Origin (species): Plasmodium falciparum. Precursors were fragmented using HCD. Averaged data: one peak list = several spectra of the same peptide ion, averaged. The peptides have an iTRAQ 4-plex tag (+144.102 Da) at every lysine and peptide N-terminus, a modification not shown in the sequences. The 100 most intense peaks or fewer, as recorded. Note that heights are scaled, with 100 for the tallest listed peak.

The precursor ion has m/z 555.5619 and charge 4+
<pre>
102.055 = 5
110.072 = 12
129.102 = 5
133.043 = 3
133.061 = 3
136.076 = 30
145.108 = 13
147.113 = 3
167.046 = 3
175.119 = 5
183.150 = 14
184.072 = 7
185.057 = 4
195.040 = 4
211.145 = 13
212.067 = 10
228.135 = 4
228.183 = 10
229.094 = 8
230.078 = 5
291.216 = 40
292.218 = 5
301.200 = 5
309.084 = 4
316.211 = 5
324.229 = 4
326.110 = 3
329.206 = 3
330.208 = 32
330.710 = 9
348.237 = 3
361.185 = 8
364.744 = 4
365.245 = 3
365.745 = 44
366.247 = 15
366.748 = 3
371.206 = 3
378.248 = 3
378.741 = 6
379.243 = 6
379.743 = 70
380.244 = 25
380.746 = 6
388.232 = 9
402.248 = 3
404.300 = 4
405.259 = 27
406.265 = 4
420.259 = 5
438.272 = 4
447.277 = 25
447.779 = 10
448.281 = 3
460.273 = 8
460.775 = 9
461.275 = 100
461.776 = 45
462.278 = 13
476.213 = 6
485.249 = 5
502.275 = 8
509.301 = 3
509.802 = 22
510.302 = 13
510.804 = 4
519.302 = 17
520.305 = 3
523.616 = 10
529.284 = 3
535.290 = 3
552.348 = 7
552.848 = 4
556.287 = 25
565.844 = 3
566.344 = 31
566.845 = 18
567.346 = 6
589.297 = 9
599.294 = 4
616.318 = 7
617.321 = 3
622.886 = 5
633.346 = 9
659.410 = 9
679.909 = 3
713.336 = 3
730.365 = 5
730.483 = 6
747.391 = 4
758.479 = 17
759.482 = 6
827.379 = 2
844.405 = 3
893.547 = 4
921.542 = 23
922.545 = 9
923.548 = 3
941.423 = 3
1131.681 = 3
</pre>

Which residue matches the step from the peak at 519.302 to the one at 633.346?
The gap comes to 114.044. The residue that fits is asparagine (N), residue mass 114.043.

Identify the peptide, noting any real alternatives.
KQNVYPLLNNNNNNK, very strong, 99%

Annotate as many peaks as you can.
immonium Y: 136.076
tag ion: 145.108
internal-PL-CO: 183.150
internal-PL: 211.145
internal-LN: 228.135
internal-NN: 229.094
y1: 291.216
y1 isotope: 292.218
internal-PLL: 324.229
b3++: 330.208
b3++ isotope: 330.710
b4++: 379.743
b4++ isotope: 380.244
b4++ 2nd isotope: 380.746
y2-NH3: 388.232
y2: 405.259
y2 isotope: 406.265
internal-PLLN: 438.272
b5++: 461.275
b5++ isotope: 461.776
b5++ 2nd isotope: 462.278
y3-NH3: 502.275
b6++: 509.802
b6++ isotope: 510.302
b6++ 2nd isotope: 510.804
y3: 519.302
y3 isotope: 520.305
b7++: 566.344
b7++ isotope: 566.845
b7++ 2nd isotope: 567.346
y4-NH3: 616.318
y4-NH3 isotope: 617.321
b8++: 622.886
y4: 633.346
b3: 659.410
b9++: 679.909
y5-NH3: 730.365
a4: 730.483
y5: 747.391
b4: 758.479
b4 isotope: 759.482
y6-NH3: 844.405
a5: 893.547
b5: 921.542
b5 isotope: 922.545
b5 2nd isotope: 923.548
b7: 1131.681